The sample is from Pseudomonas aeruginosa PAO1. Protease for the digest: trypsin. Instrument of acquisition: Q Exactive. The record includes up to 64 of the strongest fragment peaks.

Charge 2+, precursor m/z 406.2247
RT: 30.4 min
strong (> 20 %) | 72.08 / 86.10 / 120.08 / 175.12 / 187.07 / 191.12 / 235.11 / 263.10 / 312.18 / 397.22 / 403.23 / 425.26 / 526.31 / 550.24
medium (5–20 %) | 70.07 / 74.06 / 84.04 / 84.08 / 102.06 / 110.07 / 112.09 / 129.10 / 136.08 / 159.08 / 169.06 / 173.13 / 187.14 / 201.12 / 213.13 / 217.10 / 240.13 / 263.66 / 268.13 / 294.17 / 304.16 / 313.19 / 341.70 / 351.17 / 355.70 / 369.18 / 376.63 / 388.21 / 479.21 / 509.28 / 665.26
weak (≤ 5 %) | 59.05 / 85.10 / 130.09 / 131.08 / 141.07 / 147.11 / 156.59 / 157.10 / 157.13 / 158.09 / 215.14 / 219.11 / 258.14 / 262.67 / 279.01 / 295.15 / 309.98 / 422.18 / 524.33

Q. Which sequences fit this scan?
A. EGVTIHR - firm

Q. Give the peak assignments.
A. {"175.12": "y1+", "312.18": "y2+", "425.26": "y3+", "526.31": "y4+", "263.66": "y4++", "313.19": "y5++", "341.70": "y6++", "187.07": "b2+", "158.09": "y1-NH3+", "294.17": "y2-H2O+", "295.15": "y2-NH3+", "509.28": "y4-NH3+", "169.06": "b2-H2O+", "268.13": "b3-H2O+", "369.18": "b4-H2O+", "102.06": "a1+", "159.08": "a2+", "258.14": "a3+", "397.22": "parent-H2O++", "129.10": "int(GV-CO)", "157.10": "int(GV)", "173.13": "int(VT-CO)", "187.14": "int(TI-CO)", "201.12": "int(VT)", "215.14": "int(TI)", "72.08": "imm. V", "74.06": "imm. T", "84.04": "imm. E-H2O", "86.10": "imm. L/I", "110.07": "imm. H", "112.09": "imm. R-NH3"}
Probably mixed in: FDAGSC(+57.02)R (2+, m/z 406.67): b2+ 263.10, y3+ 422.18, y4+ 479.21, y5+ 550.24, y6+ 665.26